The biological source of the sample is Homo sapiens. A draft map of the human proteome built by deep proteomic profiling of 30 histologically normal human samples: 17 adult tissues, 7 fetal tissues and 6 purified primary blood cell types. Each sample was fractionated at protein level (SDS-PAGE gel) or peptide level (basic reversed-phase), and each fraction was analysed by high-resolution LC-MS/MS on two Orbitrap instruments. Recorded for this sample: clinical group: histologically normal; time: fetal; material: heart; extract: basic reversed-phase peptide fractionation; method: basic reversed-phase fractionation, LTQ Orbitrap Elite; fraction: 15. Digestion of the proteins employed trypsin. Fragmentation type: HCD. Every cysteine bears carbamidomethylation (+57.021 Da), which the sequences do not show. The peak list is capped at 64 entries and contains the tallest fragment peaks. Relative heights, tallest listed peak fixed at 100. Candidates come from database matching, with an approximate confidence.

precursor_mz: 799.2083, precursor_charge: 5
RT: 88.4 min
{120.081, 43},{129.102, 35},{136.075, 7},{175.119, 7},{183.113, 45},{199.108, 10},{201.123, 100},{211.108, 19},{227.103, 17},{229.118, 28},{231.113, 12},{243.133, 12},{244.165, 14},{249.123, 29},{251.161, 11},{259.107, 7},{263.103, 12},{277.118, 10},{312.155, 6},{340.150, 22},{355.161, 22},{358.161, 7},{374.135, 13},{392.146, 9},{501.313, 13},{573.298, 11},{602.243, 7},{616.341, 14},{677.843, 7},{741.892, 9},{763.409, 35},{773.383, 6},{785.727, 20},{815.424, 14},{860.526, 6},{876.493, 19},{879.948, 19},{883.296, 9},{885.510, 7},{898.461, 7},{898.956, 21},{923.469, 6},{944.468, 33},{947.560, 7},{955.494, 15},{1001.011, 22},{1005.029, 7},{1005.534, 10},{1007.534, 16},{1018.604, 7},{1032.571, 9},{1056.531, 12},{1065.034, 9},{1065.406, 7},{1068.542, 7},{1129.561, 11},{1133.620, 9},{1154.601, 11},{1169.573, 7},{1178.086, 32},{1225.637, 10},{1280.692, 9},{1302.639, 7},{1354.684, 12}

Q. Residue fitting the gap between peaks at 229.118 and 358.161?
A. Spacing 129.043 -> glutamate (E), residue mass 129.043.

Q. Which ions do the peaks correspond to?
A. y2 +PK 244.17, y4 +RT 501.31, y4++ 251.16, y5 +D 616.34, y6 +F 763.41, y7 +L 876.49, y8 +M 1007.53, y9 +F 1154.60, y10 +A 1225.64, y11 +E 1354.68, y11++ 677.84, y12++ +K 741.89, y13++ +F 815.42, y14++ +E 879.95, y15++ +E 944.47, y16++ +I 1001.01, y17++ +Q 1065.03, y18++ +E 1129.56, y19++ +P 1178.09, y19+++ 785.73, b2 +EV 229.12, b3 +E 358.16, y1-H2O 129.10, y17-NH3++ 1056.53, y19-NH3++ 1169.57, b2-H2O 211.11, b3-H2O 340.15, b5-H2O 602.24, b16-H2O++ 923.47, a2 201.12, int(TP) 199.11, int(PE) 227.10, int(FT-H2O) 231.11, int(IE) 243.13, int(FT) 249.12, int(EF-H2O) 259.11, int(FD) 263.10, int(EF) 277.12, int(PEQ) 355.16, int(EFD-H2O) 374.14, int(EFD) 392.15, Imm-F 120.08

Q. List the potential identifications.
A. {"EVEFDASKIKIEFTPEQIEEFKEAFMLFDRTPK": "99%"}

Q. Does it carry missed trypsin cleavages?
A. 4 skipped, after K8, K10, K22 and R30.

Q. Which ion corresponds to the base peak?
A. It is a2 at m/z 201.123: the first 2 residues (EV), charge 1+, minus CO.

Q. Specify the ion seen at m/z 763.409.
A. m/z 763.409 = y6; the last 6 residues (FDRTPK), charge 1+.

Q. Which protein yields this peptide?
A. Myosin light chain 3 (MYL3, P08590), residues 34 to 66.